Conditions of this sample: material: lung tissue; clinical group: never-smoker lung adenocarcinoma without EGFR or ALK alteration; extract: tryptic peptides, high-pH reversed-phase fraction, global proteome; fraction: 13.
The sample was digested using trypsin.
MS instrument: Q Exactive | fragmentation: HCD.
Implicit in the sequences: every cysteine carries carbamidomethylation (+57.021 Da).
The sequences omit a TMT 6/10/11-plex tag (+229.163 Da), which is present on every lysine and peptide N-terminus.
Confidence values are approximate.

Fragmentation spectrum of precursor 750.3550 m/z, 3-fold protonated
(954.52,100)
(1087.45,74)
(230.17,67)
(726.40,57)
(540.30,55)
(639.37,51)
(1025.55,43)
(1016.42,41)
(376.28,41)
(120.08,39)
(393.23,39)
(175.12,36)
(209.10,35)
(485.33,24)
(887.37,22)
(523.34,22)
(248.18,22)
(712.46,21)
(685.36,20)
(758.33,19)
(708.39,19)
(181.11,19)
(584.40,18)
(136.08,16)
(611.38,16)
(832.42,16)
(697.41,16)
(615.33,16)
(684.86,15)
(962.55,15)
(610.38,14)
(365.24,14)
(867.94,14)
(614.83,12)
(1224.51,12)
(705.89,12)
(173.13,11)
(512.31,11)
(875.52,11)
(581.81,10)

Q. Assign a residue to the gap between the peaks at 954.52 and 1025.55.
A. The peaks are 71.03 apart, matching alanine (A) with residue mass 71.04.

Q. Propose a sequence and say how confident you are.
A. YFVSIDAHAEECFFER (confidence 0.99)

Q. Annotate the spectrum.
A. 120.08 is immonium F, 136.08 is immonium Y, 175.12 is y1, 181.11 is internal AH-CO, 209.10 is internal AH, 230.17 is intact tag, 365.24 is a1, 393.23 is b1, 512.31 is a2, 540.30 is b2, 581.81 is b8²⁺, 611.38 is a3, 639.37 is b3, 708.39 is b4-H2O, 726.40 is b4, 758.33 is y5, 887.37 is y6, 954.52 is b6, 1016.42 is y7, 1025.55 is b7, 1087.45 is y8, 1224.51 is y9